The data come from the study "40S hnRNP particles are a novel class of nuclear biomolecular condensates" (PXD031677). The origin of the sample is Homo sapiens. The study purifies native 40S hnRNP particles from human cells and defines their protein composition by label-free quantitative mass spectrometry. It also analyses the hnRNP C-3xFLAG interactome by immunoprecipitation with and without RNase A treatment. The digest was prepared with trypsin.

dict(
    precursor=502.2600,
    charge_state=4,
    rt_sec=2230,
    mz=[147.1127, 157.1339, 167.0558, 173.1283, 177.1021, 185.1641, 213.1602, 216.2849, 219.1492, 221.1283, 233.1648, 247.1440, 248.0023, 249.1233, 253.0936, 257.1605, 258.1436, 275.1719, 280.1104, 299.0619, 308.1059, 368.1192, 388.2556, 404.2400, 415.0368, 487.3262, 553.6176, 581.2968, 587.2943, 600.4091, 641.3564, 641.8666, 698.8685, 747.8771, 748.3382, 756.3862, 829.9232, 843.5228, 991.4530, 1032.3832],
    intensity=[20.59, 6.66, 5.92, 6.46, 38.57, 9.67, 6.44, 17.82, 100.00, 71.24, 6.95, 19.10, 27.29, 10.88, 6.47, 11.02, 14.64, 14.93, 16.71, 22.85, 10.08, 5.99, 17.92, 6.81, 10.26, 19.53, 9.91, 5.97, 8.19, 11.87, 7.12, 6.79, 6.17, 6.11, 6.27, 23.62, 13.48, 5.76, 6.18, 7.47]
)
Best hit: FVTFDDHDSVDKIVIQK (0.99)
PTMs: none | Calculated monoisotopic mass: 2005.0157 Da | Precursor mass error: -2.4 ppm | Explained intensity: 67% | Cleavages seen: 11 of 16 | Specificity: one end was not made by the enzyme | Order not shown by the fragments: F1-V2, H7-V10, D11-K12
Fragment assignments: a_2 (219.15); int TF-28 (221.13); y_13^2+ (756.39); y_1 (147.11); y_4 (487.33); b_2 (247.14); y_3 (388.26); y_2 (275.17); y_2-17 (258.14); y_14^2+ (829.92); y_5 (600.41); y_2-18 (257.16); int TF (249.12); y_14^3+ (553.62); int IV-28 (185.16); y_15^3+ (587.29); y_11^2+ (641.36); int DH (253.09); int IV (213.16); y_12^2+ (698.87); y_13-17^2+ (747.88); int DDH (368.12); y_7 (843.52)